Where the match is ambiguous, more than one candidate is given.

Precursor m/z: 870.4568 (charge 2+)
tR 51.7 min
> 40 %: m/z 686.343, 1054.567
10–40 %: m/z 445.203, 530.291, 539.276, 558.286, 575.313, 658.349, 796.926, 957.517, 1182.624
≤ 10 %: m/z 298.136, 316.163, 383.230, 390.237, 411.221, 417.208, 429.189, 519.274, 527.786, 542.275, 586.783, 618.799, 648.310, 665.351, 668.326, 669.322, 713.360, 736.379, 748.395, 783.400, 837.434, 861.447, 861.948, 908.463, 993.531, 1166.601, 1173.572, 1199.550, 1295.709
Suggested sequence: FPAEIQPPLVEEATAK
How sure: 0.99
Molecular formula: C80H126N18O25
Bond coverage: 10 of 15
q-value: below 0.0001
Neutral mass: 1738.899 Da
Peak identities: b6 = 686.343, y10 = 1054.567, b5 = 558.286, y11 = 1182.624, b4 = 445.203, int PAEIQ = 539.276, a5 = 530.291, y15++ = 796.926, a6 = 658.349, y9 = 957.517, prec-NH3++ = 861.948, a4 = 417.208, y12 = 1295.709, b7 = 783.400, y6 = 648.310, y5 = 519.274, b6-NH3 = 669.322, int PAEI = 411.221, prec-H2O++ = 861.447, y10++ = 527.786, b3 = 316.163, y14++ = 748.395, b9 = 993.531, int PAE = 298.136

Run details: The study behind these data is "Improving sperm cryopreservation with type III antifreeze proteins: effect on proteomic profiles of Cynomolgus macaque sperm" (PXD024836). Sample details: organism: Macaca fascicularis; material: sperm. Proteolysis: trypsin. Instrument of acquisition: timsTOF Pro.